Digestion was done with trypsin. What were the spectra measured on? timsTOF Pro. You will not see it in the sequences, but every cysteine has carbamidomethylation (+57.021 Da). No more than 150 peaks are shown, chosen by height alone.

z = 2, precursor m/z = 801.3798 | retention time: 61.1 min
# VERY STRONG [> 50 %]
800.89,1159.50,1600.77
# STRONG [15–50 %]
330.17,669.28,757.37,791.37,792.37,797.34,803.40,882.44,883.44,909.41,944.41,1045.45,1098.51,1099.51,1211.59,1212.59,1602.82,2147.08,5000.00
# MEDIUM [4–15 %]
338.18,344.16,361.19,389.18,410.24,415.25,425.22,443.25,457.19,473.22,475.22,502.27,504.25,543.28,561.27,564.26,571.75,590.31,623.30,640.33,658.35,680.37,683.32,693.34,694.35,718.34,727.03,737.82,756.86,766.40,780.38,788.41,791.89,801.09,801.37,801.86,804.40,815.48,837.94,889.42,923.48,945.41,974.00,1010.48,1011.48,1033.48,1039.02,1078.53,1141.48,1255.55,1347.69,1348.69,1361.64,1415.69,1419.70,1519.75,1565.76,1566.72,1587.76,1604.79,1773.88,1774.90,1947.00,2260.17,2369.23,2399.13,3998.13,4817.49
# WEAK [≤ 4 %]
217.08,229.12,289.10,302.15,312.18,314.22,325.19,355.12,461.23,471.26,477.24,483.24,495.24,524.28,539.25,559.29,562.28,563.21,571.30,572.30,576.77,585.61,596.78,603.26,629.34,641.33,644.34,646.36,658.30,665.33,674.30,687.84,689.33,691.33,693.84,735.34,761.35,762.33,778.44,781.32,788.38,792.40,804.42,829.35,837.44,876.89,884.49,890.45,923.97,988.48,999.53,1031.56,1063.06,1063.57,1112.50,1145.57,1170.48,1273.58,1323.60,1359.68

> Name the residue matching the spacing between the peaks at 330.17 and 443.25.
Gap of 113.08 observed, consistent with residue mass 113.08 for leucine or isoleucine (L/I).

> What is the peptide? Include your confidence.
TDLINTFQEDYSR (secure)

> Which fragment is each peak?
b2+: 217.08
b3+: 330.17
a4+: 415.25
y3+: 425.22
b4+: 443.25
b6-H2O+: 640.33
b6-H2O+ isotope: 641.33
b6+: 658.35
y5+: 669.28
y11++: 693.34
y11++ isotope: 693.84
b7-NH3+: 788.38
y6+: 797.34
y7+: 944.41
y7+ isotope: 945.41
y8+: 1045.45
y9-H2O+: 1141.48
y9+: 1159.50
y10-NH3+: 1255.55

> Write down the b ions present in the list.
b2, b3, b4 and b6.

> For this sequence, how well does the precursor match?
The calculated value is m/z 801.3757, and the resulting error is +5.1 ppm.

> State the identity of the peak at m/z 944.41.
mz=944.41; ion=y7+; description=the last 7 residues (FQEDYSR), charge 1+

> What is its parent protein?
TFIID subunit TAF5 NTD2 domain-containing protein (EDS130_LOCUS12246, A0A814CX60, Adineta ricciae), residues 400 to 412; number of other genes with the same peptide: 2.